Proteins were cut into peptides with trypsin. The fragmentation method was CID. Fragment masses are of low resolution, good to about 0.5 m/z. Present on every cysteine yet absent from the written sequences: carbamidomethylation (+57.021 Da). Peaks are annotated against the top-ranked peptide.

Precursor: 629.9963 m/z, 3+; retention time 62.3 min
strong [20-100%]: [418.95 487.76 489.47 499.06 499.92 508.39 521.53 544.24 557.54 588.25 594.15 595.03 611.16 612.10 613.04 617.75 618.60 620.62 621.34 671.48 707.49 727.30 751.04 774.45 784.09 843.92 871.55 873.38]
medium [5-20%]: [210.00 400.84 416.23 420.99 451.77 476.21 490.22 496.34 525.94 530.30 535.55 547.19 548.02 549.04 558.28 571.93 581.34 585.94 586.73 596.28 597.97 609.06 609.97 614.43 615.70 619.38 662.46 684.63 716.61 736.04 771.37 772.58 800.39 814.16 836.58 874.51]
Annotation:
476.21 y_4
547.19 y_5
774.45 y_7
873.38 y_8
544.24 y_10^2+
416.23 b_4
588.25 b_6
451.77 b_9^2+
508.39 b_10^2+
671.48 b_13^2+
771.37 b_15^2+
871.55 b_17^2+
874.51 y_8 M+1
Best match: SRGDTAVNTIVNLAEEAK
Estimated probability: 99%
Molecular formula: C78H134N24O30; Calculated mass: 1886.9698 Da; Explained intensity: 23%; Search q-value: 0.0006; Precursor neutral mass: 1886.967 Da; Residues the ladder does not order: S1-D4, T5-A6, V7-N8, N12-L13, E16-A17